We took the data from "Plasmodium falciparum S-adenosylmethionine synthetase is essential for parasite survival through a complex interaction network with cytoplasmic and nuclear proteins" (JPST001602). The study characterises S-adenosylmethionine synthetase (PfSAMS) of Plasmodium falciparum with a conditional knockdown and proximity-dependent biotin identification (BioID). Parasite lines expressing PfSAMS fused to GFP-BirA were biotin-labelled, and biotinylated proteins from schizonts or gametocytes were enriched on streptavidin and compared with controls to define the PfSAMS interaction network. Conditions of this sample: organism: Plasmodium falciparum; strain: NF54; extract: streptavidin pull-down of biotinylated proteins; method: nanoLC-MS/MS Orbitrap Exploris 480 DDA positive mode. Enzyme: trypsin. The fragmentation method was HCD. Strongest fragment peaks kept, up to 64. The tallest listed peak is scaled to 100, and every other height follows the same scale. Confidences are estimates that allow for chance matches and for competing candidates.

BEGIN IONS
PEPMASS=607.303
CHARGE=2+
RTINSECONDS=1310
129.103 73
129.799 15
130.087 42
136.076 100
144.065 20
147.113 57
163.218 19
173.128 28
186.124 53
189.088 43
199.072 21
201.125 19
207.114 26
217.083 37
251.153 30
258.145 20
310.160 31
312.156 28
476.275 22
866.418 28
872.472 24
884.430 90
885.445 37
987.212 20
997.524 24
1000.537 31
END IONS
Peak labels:
147.11  y1 +K
476.28  y4 +VTE
884.43  y8
997.52  y9 +L
217.08  b2 +DT
129.10  y1-H2O
130.09  y1-NH3
258.15  y2-H2O
866.42  y8-H2O
199.07  b2-H2O
312.16  b3-H2O
189.09  a2
173.13  int. VT-CO
201.13  int. VT
136.08  imm. Y
Rank 1: DTLGTYSVTEK
Posterior probability: 0.90
Calculated monoisotopic mass: 1212.5874 Da
Bond coverage: 4 of 10
Measured neutral mass: 1212.591 Da